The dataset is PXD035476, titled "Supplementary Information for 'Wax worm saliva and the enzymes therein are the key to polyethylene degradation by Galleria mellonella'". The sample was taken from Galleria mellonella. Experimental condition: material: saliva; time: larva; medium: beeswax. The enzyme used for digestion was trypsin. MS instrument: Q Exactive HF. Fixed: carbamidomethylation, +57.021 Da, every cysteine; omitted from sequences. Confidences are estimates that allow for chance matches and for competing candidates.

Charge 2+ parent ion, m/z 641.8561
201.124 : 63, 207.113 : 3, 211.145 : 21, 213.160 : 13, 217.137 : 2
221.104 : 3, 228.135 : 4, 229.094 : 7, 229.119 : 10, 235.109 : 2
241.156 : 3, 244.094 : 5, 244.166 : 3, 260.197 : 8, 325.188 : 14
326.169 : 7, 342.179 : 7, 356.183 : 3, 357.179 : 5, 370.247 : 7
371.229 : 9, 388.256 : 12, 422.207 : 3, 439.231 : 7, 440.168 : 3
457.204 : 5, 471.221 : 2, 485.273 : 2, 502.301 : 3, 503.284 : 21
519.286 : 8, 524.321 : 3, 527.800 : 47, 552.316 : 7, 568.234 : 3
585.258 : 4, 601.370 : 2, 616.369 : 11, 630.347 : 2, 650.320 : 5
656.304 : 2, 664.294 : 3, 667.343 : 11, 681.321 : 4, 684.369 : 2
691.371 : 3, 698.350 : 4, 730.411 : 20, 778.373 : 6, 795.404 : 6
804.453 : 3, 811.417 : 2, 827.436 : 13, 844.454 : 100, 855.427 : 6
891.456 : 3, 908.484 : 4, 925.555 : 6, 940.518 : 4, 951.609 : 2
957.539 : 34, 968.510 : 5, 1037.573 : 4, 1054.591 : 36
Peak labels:
  260.197 y2
  388.256 y3
  503.284 y4
  616.369 y5
  730.411 y6
  844.454 y7
  957.539 y8
  1054.591 y9
  527.800 y9²⁺
  229.119 b2
  326.169 b3
  667.343 b6
  370.247 y3-H2O
  371.229 y3-NH3
  485.273 y4-H2O
  940.518 y8-NH3
  1037.573 y9-NH3
  519.286 y9-NH3²⁺
  650.320 b6-NH3
  201.124 a2
  211.145 int LP
  228.135 int IN
  229.094 int NN
  244.094 int DQ
  325.188 int PIN
  342.179 int INN
  357.179 int LDQ
  439.231 int PINN
  457.204 int NNLD
  471.221 int NLDQ
  552.316 int PINNL
Ranking:
  DLPINNLDQLK | 99%
Modifications: none
Calculated mass: 1281.6929 Da
Precursor error: +3.7 ppm
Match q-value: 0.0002
From protein: Transferrin (LOC113509694, Q6UQ29)
Position in protein: 116-126
Taxon: Galleria mellonella
Neutral mass: 1281.698 Da
Order taken from the database: D1-L2, L10-K11